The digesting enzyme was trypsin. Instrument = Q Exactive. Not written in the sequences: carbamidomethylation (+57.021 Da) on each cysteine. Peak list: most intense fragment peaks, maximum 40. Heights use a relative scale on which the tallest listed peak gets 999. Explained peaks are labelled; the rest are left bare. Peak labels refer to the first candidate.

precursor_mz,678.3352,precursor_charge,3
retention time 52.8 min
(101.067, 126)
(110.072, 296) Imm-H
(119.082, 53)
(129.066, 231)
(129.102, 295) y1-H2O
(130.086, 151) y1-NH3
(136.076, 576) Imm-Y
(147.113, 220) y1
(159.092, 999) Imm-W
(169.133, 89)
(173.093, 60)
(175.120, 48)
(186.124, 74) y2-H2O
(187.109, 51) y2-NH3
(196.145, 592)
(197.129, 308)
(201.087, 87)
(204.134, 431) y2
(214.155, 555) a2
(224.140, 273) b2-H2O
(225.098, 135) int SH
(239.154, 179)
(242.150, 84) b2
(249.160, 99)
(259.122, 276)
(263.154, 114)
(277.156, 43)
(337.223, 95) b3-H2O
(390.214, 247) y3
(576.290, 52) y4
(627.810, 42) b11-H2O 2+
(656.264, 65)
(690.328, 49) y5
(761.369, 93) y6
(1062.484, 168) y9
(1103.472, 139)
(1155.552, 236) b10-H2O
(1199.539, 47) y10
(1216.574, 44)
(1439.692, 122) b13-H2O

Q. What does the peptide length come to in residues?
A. It contains 17 residues.

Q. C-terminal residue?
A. It is lysine (K).

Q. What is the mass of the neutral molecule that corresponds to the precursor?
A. 2031.984 Da; that is (m/z − 1.00728) times 3.

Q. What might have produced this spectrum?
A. QIIYTQSHSDVANWWGK
Match probability: 0.99
Not ruled out: -